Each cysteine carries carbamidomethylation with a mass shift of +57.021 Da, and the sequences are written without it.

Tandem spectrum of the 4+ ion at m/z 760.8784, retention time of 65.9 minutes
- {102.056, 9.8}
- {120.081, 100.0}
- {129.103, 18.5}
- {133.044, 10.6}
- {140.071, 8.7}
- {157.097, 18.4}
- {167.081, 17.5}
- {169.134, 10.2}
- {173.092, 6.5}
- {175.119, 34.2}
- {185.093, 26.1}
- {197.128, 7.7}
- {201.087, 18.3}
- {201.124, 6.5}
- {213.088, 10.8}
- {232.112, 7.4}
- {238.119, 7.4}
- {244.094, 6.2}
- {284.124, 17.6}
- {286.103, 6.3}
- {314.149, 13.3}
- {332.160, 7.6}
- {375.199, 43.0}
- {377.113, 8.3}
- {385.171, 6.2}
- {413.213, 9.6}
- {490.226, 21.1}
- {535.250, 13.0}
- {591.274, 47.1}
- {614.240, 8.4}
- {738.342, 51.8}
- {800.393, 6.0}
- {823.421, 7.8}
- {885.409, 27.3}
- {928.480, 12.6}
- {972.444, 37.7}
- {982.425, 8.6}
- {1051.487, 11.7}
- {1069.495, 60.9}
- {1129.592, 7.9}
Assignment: ETAENSLKKPVTDCVISVPSFFTDAER
How sure: 90%
Alternatives: -
Molecular formula: C132H210N34O46S
Mass error: -0.5 ppm
Intensity explained: 86%
Organism: Homo sapiens
Fragment assignments: {"120.081": "imm F", "1069.495": "y9", "738.342": "y6", "591.274": "y5", "375.199": "y3", "972.444": "y8", "175.119": "y1", "885.409": "y7", "185.093": "internal PS", "490.226": "y4", "157.097": "internal PS-28", "201.087": "internal AE", "284.124": "b3-18", "167.081": "internal PS-18", "314.149": "internal PSF-18", "535.250": "y9(2+)", "1051.487": "y9-18", "213.088": "b2-18", "133.044": "imm C(cam)", "169.134": "internal PV-28", "102.056": "a1", "614.240": "b6-18", "377.113": "internal TDC", "197.128": "internal PV", "332.160": "internal PSF", "201.124": "internal SL", "173.092": "internal TA", "244.094": "internal EN"}

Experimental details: The sample was sourced from Homo sapiens. Sample details: strain: SW480; material: cells; extract: cytoplasmic fraction; treatment: KP772; method: shotgun LC-MS/MS, Q Exactive. The sample was digested using trypsin. Dissociation method: HCD.